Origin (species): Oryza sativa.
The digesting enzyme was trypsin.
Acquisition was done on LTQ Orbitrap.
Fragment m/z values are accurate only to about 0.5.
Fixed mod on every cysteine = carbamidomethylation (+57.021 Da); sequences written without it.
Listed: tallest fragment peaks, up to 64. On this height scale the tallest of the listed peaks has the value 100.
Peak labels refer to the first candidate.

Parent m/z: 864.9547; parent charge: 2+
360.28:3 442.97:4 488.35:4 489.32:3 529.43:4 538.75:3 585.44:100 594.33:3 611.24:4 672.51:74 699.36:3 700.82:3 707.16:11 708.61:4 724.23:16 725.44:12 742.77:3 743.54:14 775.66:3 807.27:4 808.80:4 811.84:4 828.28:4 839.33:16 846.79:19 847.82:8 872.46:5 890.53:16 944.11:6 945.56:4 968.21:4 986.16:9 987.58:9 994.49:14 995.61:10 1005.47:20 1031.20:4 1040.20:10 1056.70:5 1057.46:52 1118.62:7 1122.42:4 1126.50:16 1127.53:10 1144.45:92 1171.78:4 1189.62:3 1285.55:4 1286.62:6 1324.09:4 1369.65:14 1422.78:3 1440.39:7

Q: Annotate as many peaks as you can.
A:
ion	m/z
y3	360.28
y5	488.35
y6	585.44
b7-NH3	594.33
b7	611.24
y7	672.51
b8-NH3	707.16
b8	724.23
y8	743.54
b9	839.33
y9-H2O	872.46
y9	890.53
y10	1005.47
b11	1057.46
y11	1118.62
b12-H2O	1126.50
b12	1144.45
y12	1189.62
y13-H2O	1285.55
y13-NH3	1286.62
b15	1369.65
b16-H2O	1422.78

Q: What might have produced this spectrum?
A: AVLAANALDFASPGAANR
Reliability: high, 99%
Next best: none

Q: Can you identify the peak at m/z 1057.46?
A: m/z 1057.46 corresponds to b11, i.e. the first 11 residues (AVLAANALDFA), charge 1+.